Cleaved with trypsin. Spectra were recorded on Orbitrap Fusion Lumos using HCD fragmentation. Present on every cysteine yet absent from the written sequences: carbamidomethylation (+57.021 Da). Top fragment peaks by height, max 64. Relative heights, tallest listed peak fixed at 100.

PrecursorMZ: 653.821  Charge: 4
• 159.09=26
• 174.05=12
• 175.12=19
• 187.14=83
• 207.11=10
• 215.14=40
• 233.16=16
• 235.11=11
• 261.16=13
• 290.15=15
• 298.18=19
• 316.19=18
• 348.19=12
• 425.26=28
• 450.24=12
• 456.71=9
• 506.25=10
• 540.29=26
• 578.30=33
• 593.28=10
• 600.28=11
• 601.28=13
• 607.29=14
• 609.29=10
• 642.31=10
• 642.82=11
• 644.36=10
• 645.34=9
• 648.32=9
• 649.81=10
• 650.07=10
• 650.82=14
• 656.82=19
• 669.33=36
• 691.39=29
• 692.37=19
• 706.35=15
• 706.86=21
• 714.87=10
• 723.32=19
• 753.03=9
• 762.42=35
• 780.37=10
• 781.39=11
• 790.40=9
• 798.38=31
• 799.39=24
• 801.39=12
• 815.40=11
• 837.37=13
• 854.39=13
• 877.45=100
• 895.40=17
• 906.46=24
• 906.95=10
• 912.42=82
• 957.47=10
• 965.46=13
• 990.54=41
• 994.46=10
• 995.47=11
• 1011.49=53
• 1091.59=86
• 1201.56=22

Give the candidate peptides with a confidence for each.
GIWHNDNKSFLVW[+3.9949]VNEEDHLR
ID confidence: 0.90

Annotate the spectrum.
Imm-W at 159.09, y1 at 175.12, internal SFL at 348.19, y3 at 425.26, y7 2+ at 456.71, y8 2+ at 506.25, y4 at 540.29, b10 2+ at 600.28, y9 2+ at 601.28, y10-NH3 2+ at 642.31, b11-NH3 2+ at 648.32, y10 2+ at 650.82, b11 2+ at 656.82, y5 at 669.33, b12 2+ at 706.35, b12 2+ isotope at 706.86, b6 at 723.32, y6-H2O at 780.37, y6 at 798.38, b13 2+ at 801.39, y13-H2O 2+ at 815.40, b7 at 837.37, y7-NH3 at 895.40, y7 at 912.42, b8 at 965.46, y8-NH3 at 994.46, y8-NH3 isotope at 995.47, y8 at 1011.49, y9 at 1201.56

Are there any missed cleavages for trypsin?
The enzyme failed to cut after K8, giving a count of 1.